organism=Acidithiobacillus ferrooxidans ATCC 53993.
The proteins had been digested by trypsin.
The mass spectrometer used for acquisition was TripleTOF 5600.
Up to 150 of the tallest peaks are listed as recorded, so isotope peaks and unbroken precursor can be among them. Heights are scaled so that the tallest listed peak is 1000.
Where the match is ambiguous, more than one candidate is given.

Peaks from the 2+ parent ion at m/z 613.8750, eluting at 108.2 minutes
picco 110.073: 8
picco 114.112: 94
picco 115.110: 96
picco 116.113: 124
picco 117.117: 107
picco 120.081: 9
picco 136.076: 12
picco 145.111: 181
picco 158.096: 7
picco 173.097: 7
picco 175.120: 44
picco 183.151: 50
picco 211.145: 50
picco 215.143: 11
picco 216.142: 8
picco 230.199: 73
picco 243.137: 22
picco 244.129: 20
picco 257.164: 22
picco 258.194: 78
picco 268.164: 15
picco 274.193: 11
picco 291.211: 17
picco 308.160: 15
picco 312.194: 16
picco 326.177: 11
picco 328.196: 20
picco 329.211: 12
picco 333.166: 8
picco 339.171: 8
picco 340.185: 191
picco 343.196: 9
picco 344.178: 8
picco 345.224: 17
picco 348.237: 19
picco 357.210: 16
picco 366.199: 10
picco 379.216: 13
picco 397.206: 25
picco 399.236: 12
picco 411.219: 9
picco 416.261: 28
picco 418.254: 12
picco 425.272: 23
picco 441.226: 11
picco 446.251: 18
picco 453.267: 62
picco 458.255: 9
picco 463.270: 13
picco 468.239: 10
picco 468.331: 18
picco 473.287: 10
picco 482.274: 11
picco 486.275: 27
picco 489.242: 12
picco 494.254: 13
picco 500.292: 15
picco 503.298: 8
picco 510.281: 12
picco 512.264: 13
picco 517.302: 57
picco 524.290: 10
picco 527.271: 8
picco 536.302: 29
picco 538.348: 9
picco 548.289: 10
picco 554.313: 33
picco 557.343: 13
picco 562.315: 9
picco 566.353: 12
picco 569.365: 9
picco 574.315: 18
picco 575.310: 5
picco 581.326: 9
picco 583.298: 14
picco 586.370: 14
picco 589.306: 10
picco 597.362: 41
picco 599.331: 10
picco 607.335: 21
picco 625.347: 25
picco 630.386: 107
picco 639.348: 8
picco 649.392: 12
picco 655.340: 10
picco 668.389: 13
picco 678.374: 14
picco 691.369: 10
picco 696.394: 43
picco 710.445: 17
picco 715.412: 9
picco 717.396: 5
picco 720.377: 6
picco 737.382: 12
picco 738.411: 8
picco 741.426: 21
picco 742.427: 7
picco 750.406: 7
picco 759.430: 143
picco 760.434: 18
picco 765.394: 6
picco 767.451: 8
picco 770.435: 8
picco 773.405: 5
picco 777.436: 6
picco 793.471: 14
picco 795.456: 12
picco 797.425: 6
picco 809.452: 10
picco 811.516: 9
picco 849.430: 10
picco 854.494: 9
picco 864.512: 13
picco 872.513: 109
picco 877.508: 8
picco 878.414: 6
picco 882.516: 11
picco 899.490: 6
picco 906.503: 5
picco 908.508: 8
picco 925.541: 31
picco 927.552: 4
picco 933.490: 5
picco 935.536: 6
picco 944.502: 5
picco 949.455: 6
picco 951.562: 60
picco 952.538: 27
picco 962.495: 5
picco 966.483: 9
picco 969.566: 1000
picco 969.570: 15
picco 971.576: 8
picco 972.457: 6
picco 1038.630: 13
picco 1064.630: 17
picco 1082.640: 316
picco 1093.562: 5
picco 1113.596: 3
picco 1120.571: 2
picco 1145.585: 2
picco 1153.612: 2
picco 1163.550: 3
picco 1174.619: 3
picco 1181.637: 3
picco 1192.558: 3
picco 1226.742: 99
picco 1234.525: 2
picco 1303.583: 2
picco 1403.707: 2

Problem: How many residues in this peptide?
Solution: Number of residues: 10.

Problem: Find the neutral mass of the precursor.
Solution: Applying (m/z − 1.00728) × 2 yields 1225.735 Da.

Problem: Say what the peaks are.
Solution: 175.120: y(1) +R; 274.193: y(2) +V; 345.224: y(3) +A; 416.261: y(4) +A; 517.302: y(5) +T; 630.386: y(6) +I; 759.430: y(7) +E; 872.513: y(8) +L; 969.570: y(9) +P; 258.194: b(1) +[iTRAQ4plex]-L; 468.331: b(3) +PL; 597.362: b(4) +E; 710.445: b(5) +I; 811.516: b(6) +T; 257.164: y(2)-NH3; 328.196: y(3)-NH3; 399.236: y(4)-NH3; 500.292: y(5)-NH3; 741.426: y(7)-H2O; 854.494: y(8)-H2O; 951.562: y(9)-H2O; 952.538: y(9)-NH3; 864.512: b(7)-H2O; 230.199: a(1); 244.129: TAA internal; 340.185: PLE internal; 343.196: TAAV internal; 344.178: EIT internal; 357.210: ITAA internal; 453.267: PLEI internal; 554.313: PLEIT internal; 114.112: reporter ion; 115.110: reporter ion; 116.113: reporter ion; 117.117: reporter ion; 742.427: y(7)-H2O isotope; 760.434: y(7) isotope

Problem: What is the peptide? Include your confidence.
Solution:
1. [iTRAQ4plex]-LPLEITAAVR, near certain

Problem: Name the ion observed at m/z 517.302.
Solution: The signal at m/z 517.302 corresponds to y(5), namely the last 5 residues (TAAVR), charge 1+.